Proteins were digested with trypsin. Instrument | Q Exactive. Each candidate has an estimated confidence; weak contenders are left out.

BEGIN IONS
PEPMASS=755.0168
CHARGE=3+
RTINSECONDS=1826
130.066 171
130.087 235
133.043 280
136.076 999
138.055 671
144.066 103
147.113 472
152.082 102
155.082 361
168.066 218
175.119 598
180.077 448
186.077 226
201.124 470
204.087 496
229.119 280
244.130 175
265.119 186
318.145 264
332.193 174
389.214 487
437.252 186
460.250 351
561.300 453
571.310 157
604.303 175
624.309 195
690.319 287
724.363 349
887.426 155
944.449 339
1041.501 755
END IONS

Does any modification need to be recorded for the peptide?
Yes, it has carbamidomethylation on C9.

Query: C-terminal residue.
That is lysine (K).

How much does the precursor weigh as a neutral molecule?
Neutral mass: 2262.029 Da; formula: (m/z − 1.00728) × 3.

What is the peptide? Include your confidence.
VEDKVQYEC[Carbamidomethyl]APGYYTAGGQK (0.99)

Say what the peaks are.
147.11 y1, 332.19 y3, 389.21 y4, 460.25 y5, 561.30 y6, 724.36 y7, 887.43 y8, 944.45 y9, 1041.50 y10, 229.12 b2, 571.31 b5, 130.09 y1-17, 201.12 a2, 155.08 internal PG, 244.13 internal DK, 265.12 internal YT, 318.15 internal PGY, 133.04 imm(C(cam)), 136.08 imm(Y)

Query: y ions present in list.
y1, y3, y4, y5, y6, y7, y8, y9 and y10.